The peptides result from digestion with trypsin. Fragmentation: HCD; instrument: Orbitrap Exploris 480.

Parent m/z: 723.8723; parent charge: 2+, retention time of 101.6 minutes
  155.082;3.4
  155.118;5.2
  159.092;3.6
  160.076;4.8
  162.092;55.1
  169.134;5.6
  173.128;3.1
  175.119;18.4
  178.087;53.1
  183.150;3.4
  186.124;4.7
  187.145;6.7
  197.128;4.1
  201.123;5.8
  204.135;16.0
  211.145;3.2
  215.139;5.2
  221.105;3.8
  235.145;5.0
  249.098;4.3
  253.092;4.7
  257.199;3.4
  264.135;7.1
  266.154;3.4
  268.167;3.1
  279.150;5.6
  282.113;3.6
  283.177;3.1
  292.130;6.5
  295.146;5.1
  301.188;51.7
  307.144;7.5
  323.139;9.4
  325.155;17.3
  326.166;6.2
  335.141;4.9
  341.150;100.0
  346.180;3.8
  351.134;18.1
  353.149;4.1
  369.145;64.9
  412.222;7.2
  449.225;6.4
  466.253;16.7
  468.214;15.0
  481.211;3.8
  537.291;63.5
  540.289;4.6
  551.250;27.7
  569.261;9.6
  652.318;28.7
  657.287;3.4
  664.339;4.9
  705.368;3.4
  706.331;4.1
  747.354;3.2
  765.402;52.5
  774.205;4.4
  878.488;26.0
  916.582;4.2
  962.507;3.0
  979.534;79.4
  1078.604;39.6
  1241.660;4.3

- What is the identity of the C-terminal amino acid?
  R = arginine.

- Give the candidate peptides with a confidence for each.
  [Acetyl]-YYVTIIDAPGHR
Estimated probability: 85%
Other candidates: none of these, probability 15%

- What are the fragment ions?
  155.08 -> int PG, 173.13 -> int VT-CO, 175.12 -> y1, 178.09 -> a1, 187.15 -> int TI-CO, 197.13 -> int TI-H2O, 201.12 -> int VT, 215.14 -> int TI, 341.15 -> a2, 351.13 -> b2-H2O, 369.15 -> b2, 449.23 -> y4-NH3, 466.25 -> y4, 468.21 -> b3, 537.29 -> y5, 551.25 -> b4-H2O, 569.26 -> b4, 652.32 -> y6, 664.34 -> b5-H2O, 765.40 -> y7, 878.49 -> y8, 962.51 -> y9-NH3, 979.53 -> y9, 1078.60 -> y10, 1241.66 -> y11

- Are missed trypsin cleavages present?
  No missed cleavages.